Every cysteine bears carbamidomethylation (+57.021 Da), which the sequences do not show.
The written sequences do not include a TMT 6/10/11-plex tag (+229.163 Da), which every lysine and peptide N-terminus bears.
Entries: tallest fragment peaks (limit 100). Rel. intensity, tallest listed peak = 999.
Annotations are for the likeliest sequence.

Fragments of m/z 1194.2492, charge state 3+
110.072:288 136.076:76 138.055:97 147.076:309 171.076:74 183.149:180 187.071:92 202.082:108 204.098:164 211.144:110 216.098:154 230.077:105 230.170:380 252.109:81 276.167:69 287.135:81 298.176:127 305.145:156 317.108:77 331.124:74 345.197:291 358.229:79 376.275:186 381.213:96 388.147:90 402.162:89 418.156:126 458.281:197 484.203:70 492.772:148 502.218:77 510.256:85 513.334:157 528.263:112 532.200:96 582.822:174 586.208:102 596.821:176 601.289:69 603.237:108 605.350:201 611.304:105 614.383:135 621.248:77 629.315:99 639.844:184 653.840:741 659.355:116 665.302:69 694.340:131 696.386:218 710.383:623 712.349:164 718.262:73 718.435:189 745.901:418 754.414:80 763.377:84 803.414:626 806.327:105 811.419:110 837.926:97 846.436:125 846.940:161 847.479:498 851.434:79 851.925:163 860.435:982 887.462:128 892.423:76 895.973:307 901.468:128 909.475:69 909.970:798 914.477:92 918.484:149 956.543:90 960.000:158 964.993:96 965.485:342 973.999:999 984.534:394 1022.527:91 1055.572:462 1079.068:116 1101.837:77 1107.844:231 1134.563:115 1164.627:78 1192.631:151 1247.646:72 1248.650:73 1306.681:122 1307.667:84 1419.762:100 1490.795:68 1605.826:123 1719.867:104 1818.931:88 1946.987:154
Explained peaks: 147.076 y1; 204.098 y2; 305.145 y3; 621.248 y6; 806.327 y8; 345.197 b1; 458.281 b2; 605.350 b3; 718.435 b4; 847.479 b5; 984.534 b6; 492.772 b6++; 1055.572 b7; 1192.631 b8; 596.821 b8++; 1306.681 b9; 653.840 b9++; 1419.762 b10; 710.383 b10++; 1490.795 b11; 745.901 b11++; 1605.826 b12; 803.414 b12++; 1719.867 b13; 860.435 b13++; 1818.931 b14; 909.970 b14++; 1946.987 b15; 973.999 b15++; 1022.527 b16++; 1079.068 b17++; 187.071 y2-NH3; 287.135 y3-H2O; 402.162 y4-NH3; 603.237 y6-H2O; 718.262 y7-NH3; 851.434 b13-H2O++; 851.925 b13-NH3++; 964.993 b15-H2O++; 965.485 b15-NH3++; 956.543 a6; 183.149 internal-PI-CO; 202.082 internal-NS; 211.144 internal-PI; 216.098 internal-NT; 230.077 internal-DN; 252.109 internal-HN; 298.176 internal-PIS; 317.108 internal-NSD; 331.124 internal-DNT; 388.147 internal-ANSD; 418.156 internal-SDNT; 528.263 internal-PISTE; 629.315 internal-PISTET; 110.072 imm H; 230.170 intact tag
Interpretation: DLFLEHAHNLADNVQPISTETTVANSDNTGQ
ID confidence: 0.99
Not ruled out: none found
Molecular formula: C149[13C]4H239N42[15N]O56
Cleavages seen: 22 of 30
Species: Rattus norvegicus
Measured neutral mass: 3579.726 Da
Order taken from the database: S18-V23, A24-N25, S26-N28

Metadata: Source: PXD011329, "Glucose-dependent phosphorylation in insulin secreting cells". The sample originates from Rattus norvegicus. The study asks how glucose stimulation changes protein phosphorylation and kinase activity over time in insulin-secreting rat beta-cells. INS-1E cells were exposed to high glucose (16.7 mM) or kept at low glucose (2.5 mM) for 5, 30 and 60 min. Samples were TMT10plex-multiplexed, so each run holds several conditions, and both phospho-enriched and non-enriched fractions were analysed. Recorded for this sample: strain: INS-1E; material: cell lysate; medium: Krebs-Ringer bicarbonate HEPES buffer; extract: TiO2 phosphopeptide-enriched; multiplexed conditions: high glucose 16.7 mM and low glucose 2.5 mM at 5, 30 and 60 min. Protein digestion was performed with trypsin. What were the spectra measured on? LTQ Orbitrap Elite.